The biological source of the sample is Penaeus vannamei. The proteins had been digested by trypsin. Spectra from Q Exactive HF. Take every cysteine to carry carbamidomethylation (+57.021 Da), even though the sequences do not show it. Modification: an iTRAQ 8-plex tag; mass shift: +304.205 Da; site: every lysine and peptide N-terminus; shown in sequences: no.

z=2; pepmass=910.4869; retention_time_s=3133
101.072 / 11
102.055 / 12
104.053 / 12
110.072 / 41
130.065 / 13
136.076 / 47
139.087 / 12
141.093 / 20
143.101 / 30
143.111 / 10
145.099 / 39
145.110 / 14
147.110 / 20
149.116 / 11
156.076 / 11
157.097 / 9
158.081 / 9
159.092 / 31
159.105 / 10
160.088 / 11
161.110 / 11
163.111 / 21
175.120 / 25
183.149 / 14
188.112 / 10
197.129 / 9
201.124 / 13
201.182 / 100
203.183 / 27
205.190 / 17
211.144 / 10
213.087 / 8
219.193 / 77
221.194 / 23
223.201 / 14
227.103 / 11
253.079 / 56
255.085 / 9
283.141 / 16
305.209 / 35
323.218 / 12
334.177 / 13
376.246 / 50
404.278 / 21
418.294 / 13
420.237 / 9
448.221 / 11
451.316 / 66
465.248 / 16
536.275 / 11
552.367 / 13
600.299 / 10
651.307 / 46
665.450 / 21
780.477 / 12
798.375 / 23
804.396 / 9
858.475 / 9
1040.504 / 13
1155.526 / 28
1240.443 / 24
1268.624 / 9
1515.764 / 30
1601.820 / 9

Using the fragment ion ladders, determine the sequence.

Given a precursor m/z of 910.4869 and a charge of 2+, the neutral mass equals 1818.959 Da.

The y ions, taken from the C-terminus, build up from water plus a proton (19.018):
y1 451.316: +432.298 = K(+304.21)
y2 552.367: +101.051 = T
y3 665.450: +113.083 = L/I
y4 780.477: +115.027 = D
Subtract the last y ion from the whole peptide (MH+): 1039.49 = residues left unassigned

From the N-terminus, the b series, with one proton (1.007) as its origin:
b1 376.246: +375.239 = A with the terminal +304.21
b2 536.275: +160.029 = C(+57.02)
b3 651.307: +115.032 = D
b4 798.375: +147.068 = F
b6 1040.504: +242.129 = perhaps E + L/I (order unknown)
b7 1155.526: +115.022 = D
b8 1268.624: +113.098 = L/I
Last b ion to whole peptide (MH+, less water): 533.33 = perhaps K(+304.21) + T (order unknown)

Putting the steps together: ACDF[242.129]DLTK. This is not a full sequence. Read L as L or I.

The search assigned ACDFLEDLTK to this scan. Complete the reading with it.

242.129 = LE (calculated 242.127)
Calculated mass 1818.965 Da; observed 1818.959 Da.

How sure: almost certain, 99%
Peak labels:
102.055 imm E
376.246 b1
451.316 y1
536.275 b2
552.367 y2
651.307 b3
665.450 y3
780.477 y4
798.375 b4
1040.504 b6
1155.526 b7
1268.624 b8